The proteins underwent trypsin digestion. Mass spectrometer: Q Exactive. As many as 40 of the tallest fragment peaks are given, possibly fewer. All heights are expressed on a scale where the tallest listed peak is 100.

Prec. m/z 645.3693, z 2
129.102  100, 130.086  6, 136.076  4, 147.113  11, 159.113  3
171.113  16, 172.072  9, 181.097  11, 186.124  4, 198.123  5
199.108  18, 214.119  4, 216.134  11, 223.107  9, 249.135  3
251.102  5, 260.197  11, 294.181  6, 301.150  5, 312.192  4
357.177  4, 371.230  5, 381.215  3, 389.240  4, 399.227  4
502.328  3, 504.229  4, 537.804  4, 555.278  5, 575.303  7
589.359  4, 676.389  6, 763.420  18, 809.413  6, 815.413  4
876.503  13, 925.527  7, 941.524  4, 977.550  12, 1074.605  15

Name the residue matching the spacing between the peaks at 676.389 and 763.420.
The peaks are 87.031 apart, matching serine (S) with residue mass 87.032.

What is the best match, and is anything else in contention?
SKPTISSSIELK (99%)

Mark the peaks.
129.102 (y1-H2O), 130.086 (y1-NH3), 147.113 (y1), 198.123 (b2-H2O), 199.108 (b2-NH3), 216.134 (b2), 260.197 (y2), 294.181 (internal PTI-H2O), 312.192 (internal PTI), 371.230 (y3-H2O), 389.240 (y3), 399.227 (internal PTIS), 502.328 (y4), 537.804 (y10++), 589.359 (y5), 676.389 (y6), 763.420 (y7), 876.503 (y8), 977.550 (y9), 1074.605 (y10)

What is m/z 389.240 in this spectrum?
What appears at m/z 389.240 is y3, namely the last 3 residues (ELK), charge 1+.

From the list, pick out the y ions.
y1, y2, y3, y4, y5, y6, y7, y8, y9 and y10.